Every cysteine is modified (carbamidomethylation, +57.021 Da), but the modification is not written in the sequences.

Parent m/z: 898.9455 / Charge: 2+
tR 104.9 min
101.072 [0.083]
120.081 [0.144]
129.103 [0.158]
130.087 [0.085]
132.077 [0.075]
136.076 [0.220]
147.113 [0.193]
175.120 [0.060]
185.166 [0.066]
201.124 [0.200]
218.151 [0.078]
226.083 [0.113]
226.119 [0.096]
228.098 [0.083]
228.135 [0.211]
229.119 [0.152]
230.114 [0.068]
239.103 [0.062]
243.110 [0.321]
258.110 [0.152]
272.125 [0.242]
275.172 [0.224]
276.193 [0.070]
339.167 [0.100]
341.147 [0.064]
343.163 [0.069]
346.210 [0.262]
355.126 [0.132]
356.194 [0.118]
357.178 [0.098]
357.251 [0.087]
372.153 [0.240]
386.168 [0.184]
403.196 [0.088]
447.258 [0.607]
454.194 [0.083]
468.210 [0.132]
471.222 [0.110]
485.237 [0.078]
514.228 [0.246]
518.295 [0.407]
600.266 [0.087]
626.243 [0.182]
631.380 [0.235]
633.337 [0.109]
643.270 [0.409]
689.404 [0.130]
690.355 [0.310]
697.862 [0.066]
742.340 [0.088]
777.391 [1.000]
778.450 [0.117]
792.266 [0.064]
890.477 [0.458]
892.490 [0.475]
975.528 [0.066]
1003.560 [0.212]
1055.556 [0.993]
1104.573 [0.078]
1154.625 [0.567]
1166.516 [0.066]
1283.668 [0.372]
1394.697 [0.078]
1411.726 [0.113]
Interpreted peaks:
| m/z | ion |
|---|---|
| 147.11 | y(1) |
| 218.15 | y(2) |
| 275.17 | y(3) |
| 346.21 | y(4) |
| 447.26 | y(5) |
| 518.30 | y(6) |
| 631.38 | y(7) |
| 778.45 | y(8) |
| 892.49 | y(9) |
| 1055.56 | y(10) |
| 1154.63 | y(11) |
| 1283.67 | y(12) |
| 1411.73 | y(13) |
| 272.13 | b(2) |
| 386.17 | b(3) |
| 514.23 | b(4) |
| 643.27 | b(5) |
| 742.34 | b(6) |
| 1166.52 | b(9) |
| 129.10 | y(1)-18 |
| 130.09 | y(1)-17 |
| 201.12 | y(2)-17 |
| 633.34 | y(12)-18^2 |
| 1394.70 | y(13)-17 |
| 626.24 | b(5)-17 |
| 228.14 | IN internal |
| 229.12 | EV internal |
| 230.11 | TAG internal |
| 243.11 | NQ internal |
| 258.11 | QE internal |
| 339.17 | QEV-18 internal |
| 356.19 | INQ internal |
| 357.18 | QEV internal |
| 372.15 | NQE internal |
| 471.22 | NQEV internal |
| 485.24 | INQE internal |
| 101.07 | immonium Q |
| 120.08 | immonium F |
| 136.08 | immonium Y |
Peptide candidates:
* (carb)-DINQEVYNFLATAGAK, probability 99%
Mods: carbamylation on the N-terminus
Formula: C79H121N21O27
Theoretical neutral mass: 1795.8741 Da
Error: +1.3 ppm
Explained intensity: 70%
Backbone bonds with an ion: 14 of 15
Protein's organism: Homo sapiens
Order taken from the database: D1-I2

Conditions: Biological source: Homo sapiens. Experimental condition: material: bladder tissue; method: LC-MS/MS, Q Exactive HF. Enzymatic digestion was performed using trypsin. Fragmentation was carried out by HCD.